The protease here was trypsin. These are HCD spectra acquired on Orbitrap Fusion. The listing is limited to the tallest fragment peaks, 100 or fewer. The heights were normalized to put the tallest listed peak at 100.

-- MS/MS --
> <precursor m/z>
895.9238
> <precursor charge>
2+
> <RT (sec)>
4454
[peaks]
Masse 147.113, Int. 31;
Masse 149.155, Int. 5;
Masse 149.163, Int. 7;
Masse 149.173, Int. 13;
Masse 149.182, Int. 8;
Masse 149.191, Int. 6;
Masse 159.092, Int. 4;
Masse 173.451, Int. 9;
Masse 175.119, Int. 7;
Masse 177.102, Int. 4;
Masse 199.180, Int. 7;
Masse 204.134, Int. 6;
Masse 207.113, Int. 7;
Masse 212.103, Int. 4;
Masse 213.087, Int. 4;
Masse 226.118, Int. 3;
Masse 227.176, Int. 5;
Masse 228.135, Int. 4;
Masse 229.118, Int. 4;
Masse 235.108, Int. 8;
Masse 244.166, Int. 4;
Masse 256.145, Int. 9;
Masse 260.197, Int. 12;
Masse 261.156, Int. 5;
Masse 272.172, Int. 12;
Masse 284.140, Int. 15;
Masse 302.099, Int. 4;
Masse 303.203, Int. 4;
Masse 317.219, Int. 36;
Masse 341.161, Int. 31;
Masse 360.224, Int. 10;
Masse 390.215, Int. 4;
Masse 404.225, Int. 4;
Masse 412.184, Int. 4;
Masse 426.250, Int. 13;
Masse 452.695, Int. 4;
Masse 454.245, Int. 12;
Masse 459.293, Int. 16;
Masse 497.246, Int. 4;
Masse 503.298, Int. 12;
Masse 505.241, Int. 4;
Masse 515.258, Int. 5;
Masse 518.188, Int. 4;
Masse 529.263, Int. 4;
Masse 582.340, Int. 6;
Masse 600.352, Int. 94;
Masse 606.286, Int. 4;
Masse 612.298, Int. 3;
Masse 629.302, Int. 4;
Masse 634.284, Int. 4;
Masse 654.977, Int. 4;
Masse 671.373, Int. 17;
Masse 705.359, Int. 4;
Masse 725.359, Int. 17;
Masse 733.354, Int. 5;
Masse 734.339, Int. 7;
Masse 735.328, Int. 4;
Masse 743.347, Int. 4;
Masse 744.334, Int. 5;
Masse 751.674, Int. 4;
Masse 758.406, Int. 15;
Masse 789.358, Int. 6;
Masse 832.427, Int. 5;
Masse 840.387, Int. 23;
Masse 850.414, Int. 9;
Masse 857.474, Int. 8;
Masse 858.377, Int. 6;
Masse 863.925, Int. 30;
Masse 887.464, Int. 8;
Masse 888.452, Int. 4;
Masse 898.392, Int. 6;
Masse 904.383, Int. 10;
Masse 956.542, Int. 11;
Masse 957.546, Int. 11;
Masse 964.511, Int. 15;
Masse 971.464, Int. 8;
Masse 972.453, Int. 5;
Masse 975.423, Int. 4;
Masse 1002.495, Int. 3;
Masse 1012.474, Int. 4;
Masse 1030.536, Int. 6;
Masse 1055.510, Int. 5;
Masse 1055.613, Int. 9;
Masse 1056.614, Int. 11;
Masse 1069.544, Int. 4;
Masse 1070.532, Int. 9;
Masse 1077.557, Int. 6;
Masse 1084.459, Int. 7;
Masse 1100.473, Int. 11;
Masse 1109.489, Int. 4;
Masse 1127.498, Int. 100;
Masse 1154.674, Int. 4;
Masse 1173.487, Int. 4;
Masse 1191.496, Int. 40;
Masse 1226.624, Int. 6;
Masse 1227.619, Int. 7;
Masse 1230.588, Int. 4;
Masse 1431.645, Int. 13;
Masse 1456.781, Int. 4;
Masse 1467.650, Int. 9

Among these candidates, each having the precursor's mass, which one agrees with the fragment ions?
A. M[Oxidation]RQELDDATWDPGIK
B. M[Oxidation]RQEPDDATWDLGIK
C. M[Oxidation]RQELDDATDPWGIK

Answer: C
The b and y ions that match come to 10 for A, 4 for B and 12 for C.

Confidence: 99%
Peak assignments:
147.113  y1
260.197  y2
317.219  y3
503.298  y4
600.352  y5
887.464  y8
1002.495  y9
789.358  b6
904.383  b7
452.695  b7^2+
975.423  b8
1191.496  b10
497.246  b4-CH4SO
725.359  b6-CH4SO
840.387  b7-CH4SO
1012.474  b9-CH4SO
1127.498  b10-CH4SO
1173.487  b10-H2O
1467.650  b13-CH4SO
863.925  precursor-CH4SO^2+
302.099  int. DDA
341.161  int. PWG
454.245  int. PWGI
159.092  imm. W